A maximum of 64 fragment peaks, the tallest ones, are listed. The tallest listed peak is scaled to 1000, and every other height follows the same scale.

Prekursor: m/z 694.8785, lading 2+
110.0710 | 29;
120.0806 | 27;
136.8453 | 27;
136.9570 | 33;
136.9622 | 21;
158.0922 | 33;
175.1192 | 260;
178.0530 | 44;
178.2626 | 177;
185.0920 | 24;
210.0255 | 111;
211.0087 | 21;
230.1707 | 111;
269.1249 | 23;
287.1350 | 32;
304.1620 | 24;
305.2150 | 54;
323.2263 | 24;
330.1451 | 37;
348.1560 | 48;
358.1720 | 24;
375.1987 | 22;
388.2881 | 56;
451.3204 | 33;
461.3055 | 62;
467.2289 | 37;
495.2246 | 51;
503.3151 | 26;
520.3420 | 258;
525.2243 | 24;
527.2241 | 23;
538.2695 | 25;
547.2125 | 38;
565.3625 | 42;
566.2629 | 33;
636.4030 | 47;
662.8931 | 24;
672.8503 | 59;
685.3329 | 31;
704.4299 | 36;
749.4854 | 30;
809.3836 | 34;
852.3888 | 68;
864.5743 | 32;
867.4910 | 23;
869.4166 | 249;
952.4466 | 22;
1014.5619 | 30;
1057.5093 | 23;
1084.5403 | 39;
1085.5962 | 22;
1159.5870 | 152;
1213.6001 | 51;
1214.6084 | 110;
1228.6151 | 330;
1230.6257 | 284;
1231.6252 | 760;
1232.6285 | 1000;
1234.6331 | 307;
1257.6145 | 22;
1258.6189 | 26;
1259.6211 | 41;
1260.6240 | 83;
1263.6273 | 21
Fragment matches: 175.1192 is y1; 304.1620 is y2; 375.1987 is y3; 685.3329 is y5; 869.4166 is y7; 520.3420 is b2; 704.4299 is b4; 867.4910 is b5; 1014.5619 is b6; 1085.5962 is b7; 158.0922 is y1-NH3; 287.1350 is y2-NH3; 358.1720 is y3-NH3; 852.3888 is y7-NH3; 503.3151 is b2-NH3; 120.0806 is imm(F); 305.2150 is whole tag
Top candidate: SK(tmtpro)PSYFAER
How sure: 99%
Alternatives: none close
Modified residues: a TMTpro tag on K2
Molecular formula: C57[13C]7H98N14[15N]2O18
Calculated monoisotopic mass: 1387.7421 Da
Error: +0.3 ppm
Matched intensity: 21%
Cleavages seen: 6 of 8
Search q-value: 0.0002
Protein match: Annexin A4 (Anxa4, P97429)
Organism: Mus musculus

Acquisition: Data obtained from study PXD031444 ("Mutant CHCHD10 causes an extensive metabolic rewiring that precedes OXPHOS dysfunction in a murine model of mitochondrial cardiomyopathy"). The sample is from Mus musculus. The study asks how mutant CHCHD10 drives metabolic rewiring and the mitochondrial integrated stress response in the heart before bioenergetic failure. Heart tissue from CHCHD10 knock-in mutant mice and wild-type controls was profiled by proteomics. Experimental condition: material: heart. Digest: trypsin. Spectra from Orbitrap Fusion Lumos, fragmentation method HCD.